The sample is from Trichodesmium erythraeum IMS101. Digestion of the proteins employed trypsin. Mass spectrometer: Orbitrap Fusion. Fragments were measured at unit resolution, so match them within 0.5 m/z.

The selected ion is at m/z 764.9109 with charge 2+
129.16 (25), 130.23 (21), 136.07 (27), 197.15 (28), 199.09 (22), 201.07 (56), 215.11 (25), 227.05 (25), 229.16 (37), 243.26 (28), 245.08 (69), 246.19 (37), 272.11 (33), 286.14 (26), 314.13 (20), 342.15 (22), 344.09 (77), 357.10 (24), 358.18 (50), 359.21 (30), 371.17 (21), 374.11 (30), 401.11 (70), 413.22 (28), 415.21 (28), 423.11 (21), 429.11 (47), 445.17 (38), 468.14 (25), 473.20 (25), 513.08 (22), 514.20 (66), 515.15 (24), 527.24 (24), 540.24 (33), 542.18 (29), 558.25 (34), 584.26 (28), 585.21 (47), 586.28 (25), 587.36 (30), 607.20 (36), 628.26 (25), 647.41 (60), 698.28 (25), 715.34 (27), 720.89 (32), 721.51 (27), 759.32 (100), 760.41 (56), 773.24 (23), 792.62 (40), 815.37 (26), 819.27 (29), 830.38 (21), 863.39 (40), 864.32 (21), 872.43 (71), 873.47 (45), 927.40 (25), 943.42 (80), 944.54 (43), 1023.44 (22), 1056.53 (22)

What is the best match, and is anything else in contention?
VEDELAIGDEVIVK 99%

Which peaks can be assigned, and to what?
587.36,y5
759.32,y7
872.43,y8
943.42,y9
1056.53,y10
715.34,y13 2+
229.16,b2
344.09,b3
473.20,b4
129.16,y1-H2O
342.15,y3-NH3
201.07,a2
760.41,y7 M+1
873.47,y8 M+1
944.54,y9 M+1

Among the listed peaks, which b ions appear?
b2, b3 and b4.